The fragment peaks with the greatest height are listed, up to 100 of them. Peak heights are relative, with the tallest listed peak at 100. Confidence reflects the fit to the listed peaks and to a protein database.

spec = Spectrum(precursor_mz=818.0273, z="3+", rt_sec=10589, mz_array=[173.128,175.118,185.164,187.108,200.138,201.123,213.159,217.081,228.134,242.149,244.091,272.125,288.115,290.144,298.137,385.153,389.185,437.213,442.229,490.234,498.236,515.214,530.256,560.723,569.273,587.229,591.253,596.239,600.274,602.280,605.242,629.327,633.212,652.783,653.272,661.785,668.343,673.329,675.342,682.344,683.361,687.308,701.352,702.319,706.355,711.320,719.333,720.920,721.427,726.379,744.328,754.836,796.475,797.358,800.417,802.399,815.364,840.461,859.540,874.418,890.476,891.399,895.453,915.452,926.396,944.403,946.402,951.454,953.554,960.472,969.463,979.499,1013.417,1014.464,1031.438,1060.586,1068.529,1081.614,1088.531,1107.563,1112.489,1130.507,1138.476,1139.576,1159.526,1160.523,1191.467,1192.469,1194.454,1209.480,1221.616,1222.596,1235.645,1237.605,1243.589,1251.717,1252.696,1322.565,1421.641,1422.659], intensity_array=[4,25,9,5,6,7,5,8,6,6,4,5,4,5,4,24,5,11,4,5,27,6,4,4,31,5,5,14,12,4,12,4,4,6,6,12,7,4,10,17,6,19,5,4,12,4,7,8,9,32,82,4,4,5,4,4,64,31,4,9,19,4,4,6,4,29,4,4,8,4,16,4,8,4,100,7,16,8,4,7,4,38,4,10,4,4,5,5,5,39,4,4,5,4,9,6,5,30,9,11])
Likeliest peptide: KMETTQGDC[+57.0215]SALVSEAGSYFDR (99%)
Modified residues: carbamidomethylation on C9
Formula: C101H158N28O39S2
Mass error: -3.3 ppm
Explained intensity: 54%
Backbone bonds with an ion: 14 of 21
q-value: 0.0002
Residues whose order the peaks leave open: K1-E3, T5-Q6, G7-A11
Interpreted peaks:
175.118	y1
185.164	internal-LV-CO
187.108	internal-VS
213.159	internal-LV
217.081	internal-SE
290.144	y2
389.185	b3
437.213	y3
490.234	b4
560.723	b10-H2O++
596.239	b11-H2O++
600.274	y4
605.242	b11++
652.783	b12-H2O++
653.272	b12-NH3++
661.785	b12++
687.308	y5
711.320	b13++
719.333	b6
744.328	y6
754.836	b14++
797.358	y7-H2O
815.364	y7
926.396	y8-H2O
944.403	y8
1013.417	y9-H2O
1031.438	y9
1112.489	y10-H2O
1130.507	y10
1191.467	b11-H2O
1192.469	b11-NH3
1209.480	b11
1243.589	y11
1322.565	b12
1421.641	b13

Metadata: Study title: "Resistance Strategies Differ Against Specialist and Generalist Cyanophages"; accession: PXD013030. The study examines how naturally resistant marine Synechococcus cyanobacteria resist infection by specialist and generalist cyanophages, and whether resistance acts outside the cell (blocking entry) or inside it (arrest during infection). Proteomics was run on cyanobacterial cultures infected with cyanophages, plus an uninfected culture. Sample details: organism: Synechococcus; treatment: cyanophage infection. Cleavage enzyme: trypsin. The instrument in this experiment was Q Exactive; ions were fragmented by HCD.